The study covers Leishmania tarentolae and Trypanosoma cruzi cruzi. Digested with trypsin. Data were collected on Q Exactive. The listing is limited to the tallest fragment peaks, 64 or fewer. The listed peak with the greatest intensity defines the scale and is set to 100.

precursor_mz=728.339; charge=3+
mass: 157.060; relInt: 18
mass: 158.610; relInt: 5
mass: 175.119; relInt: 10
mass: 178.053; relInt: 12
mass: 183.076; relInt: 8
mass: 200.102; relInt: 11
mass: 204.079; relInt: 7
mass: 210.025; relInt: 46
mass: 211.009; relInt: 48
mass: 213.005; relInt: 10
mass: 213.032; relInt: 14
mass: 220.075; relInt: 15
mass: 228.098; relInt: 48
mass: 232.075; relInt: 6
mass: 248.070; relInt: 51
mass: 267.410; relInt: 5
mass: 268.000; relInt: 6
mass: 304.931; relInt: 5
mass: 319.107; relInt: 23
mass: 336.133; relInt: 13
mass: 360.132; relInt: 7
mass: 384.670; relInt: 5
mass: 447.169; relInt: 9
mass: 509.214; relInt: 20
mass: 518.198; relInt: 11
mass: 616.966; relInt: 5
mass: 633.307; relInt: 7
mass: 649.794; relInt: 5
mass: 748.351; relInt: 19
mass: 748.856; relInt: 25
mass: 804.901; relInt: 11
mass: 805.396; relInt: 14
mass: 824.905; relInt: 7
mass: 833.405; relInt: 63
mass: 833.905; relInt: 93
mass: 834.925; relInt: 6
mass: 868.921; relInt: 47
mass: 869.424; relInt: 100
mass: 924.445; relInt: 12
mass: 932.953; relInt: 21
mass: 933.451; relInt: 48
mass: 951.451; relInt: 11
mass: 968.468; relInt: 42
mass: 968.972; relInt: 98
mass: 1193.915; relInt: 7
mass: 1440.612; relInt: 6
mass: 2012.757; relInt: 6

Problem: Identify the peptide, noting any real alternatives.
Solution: SC(cam)AQAGLTEMQRVIESSC(cam)R
ID confidence: near certain, 99%
Alternatives: none in contention

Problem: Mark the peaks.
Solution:
  175.12 y1
  220.08 a2
  248.07 b2
  319.11 b3
  360.13 internal C(cam)AQ
  447.17 b4
  509.21 y4
  518.20 b5
  633.31 y10++
  748.35 y12++
  748.86 y12++ iso1
  804.90 y13++
  805.40 y13++ iso1
  833.41 y14++
  833.91 y14++ iso1
  868.92 y15++
  924.45 y16-NH3++
  932.95 y16++
  968.47 y17++